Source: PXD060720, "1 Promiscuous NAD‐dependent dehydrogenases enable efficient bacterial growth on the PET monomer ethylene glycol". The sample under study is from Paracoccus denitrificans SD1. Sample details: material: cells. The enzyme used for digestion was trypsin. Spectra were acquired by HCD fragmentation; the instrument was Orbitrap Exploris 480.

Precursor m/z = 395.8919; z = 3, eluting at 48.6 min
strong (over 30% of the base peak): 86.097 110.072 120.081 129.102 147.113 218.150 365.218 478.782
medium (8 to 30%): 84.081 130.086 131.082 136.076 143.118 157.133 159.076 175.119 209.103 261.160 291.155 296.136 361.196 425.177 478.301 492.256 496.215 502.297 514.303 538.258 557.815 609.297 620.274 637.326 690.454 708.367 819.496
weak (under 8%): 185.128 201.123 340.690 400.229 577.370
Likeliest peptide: ASAHELVIFAK
P(correct): 99%
Mods: none
Chemical formula: C55H88N14O15
Calculated mass: 1184.6554 Da
Precursor error: -1.3 ppm
Share of listed intensity explained: 80%
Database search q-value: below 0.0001
From protein: DNA repair protein RadA (radA, A1B913)
Protein positions: 193-203
Taxon: Paracoccus denitrificans
Neutral mass: 1184.654 Da
Residues whose order the peaks leave open: none
Fragment matches: 147.11 y1, 218.15 y2, 365.22 y3, 478.30 y4, 577.37 y5, 690.45 y6, 819.50 y7, 478.78 y8(2+), 514.30 y9(2+), 557.82 y10(2+), 159.08 b2, 496.22 b5, 609.30 b6, 708.37 b7, 129.10 y1-18, 130.09 y1-17, 201.12 y2-17, 131.08 a2, 209.10 int(AH), 261.16 int(IF), 296.14 int(SAH), 425.18 int(SAHE), 84.08 immonium K-17, 86.10 immonium L/I, 110.07 immonium H, 120.08 immonium F